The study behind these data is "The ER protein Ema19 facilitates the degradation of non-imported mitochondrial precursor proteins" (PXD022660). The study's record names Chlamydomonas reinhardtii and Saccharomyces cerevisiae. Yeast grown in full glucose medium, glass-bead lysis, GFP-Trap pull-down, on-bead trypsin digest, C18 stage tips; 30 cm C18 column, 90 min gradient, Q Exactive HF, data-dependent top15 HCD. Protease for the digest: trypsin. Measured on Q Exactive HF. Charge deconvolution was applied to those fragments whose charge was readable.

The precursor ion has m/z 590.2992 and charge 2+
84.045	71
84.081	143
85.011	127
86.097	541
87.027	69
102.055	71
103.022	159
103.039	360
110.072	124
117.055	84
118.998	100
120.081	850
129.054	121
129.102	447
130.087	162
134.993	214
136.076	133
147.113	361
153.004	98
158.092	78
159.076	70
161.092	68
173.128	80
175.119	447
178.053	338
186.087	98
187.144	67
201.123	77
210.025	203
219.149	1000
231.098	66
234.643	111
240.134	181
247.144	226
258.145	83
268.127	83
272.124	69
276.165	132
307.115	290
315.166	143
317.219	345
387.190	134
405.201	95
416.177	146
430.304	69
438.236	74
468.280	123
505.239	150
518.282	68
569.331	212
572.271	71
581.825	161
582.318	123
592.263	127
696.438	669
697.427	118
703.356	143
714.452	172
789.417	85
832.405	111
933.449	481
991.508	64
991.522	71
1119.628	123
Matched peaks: y1 +K 147.11 | y3 +EE 405.20 | y4 +I 518.28 | y6 +NA 703.36 | y7 +E 832.41 | y8 +T 933.45 | b2 +FV 247.14 | y1-H2O 129.10 | y1-NH3 130.09 | y2-H2O 258.15 | y3-H2O 387.19 | a2 219.15 | int. TENA 416.18 | Imm-E-H2O 84.05 | Imm-K-NH3 84.08 | Imm-L/I 86.10 | Imm-E 102.06 | Imm-F 120.08
Leading candidate: FVTENAIEEK - 0.99
Calculated monoisotopic mass: 1178.5819 Da; Error: +1.6 ppm; Bond coverage: 6 of 9; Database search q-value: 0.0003